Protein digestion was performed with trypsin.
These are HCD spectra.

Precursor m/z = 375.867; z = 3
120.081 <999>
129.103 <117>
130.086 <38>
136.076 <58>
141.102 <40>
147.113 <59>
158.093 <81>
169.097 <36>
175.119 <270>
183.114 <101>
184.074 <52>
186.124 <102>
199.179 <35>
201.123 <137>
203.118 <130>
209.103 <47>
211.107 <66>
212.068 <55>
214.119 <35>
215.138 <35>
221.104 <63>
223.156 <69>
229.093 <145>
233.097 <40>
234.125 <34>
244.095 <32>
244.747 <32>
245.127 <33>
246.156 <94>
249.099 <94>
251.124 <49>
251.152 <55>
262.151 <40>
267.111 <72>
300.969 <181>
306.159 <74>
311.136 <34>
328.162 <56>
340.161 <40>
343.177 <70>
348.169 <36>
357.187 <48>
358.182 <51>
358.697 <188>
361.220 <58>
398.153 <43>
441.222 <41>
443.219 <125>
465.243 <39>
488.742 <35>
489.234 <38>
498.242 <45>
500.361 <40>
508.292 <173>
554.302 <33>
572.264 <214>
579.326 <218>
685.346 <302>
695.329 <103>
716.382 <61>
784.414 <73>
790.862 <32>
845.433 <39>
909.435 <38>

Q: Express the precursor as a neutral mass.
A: By the relation M = (m/z − 1.00728) × 3, M is 1124.579 Da.

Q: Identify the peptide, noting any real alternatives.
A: {"LNNVLEHMR": "99%"}

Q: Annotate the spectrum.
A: 175.119 y1; 306.159 y2; 443.219 y3; 572.264 y4; 685.346 y5; 343.177 y5++; 784.414 y6; 158.093 y1-NH3; 441.222 y7-NH3++; 498.242 y8-NH3++; 211.107 b2-NH3; 328.162 internal NNV; 398.153 internal EHM
Likely also present: FMEHAFVSR/3 at m/z 375.18, with 262.151 y2; 361.220 y3; 508.292 y4; 579.326 y5; 716.382 y6; 845.433 y7